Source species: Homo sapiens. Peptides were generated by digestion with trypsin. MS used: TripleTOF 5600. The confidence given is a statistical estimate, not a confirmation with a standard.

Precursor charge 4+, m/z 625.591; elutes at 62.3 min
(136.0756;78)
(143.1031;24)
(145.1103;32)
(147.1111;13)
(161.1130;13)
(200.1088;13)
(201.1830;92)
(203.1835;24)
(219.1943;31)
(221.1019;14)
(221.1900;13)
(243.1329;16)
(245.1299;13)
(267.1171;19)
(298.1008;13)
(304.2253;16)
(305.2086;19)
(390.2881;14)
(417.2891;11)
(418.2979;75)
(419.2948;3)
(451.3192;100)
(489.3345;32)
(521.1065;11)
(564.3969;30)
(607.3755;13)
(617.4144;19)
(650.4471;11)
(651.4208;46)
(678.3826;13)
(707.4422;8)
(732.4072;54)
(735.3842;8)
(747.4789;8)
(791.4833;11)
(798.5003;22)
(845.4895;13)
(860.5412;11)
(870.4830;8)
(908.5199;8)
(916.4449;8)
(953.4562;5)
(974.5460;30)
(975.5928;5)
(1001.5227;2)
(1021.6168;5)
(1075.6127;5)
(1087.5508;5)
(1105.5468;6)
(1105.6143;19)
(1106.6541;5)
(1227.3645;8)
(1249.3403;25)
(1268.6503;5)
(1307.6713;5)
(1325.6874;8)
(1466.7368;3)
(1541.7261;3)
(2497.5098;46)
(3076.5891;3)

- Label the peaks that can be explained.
  451.3192 [y1], 136.0756 [imm(Y)], 418.2979 [b1], 732.4072 [b4], 489.3345 [b2], 974.5460 [b6], 564.3969 [y2], 798.5003 [y4], 845.4895 [b5], 1325.6874 [b9], 1075.6127 [y6], 1268.6503 [b8], 1307.6713 [b9-18]

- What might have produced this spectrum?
  (itraq8)-IAQDLEMYGVNYFSIK(itraq8), confident

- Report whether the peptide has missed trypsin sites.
  Zero missed sites.

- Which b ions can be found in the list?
  b1, b2, b4, b5, b6, b8 and b9.

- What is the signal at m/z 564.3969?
  The peak at m/z 564.3969 comes from y2, that is, the last 2 residues (IK), charge 1+.

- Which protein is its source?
  Moesin (MSN, P26038), residues 194 to 209.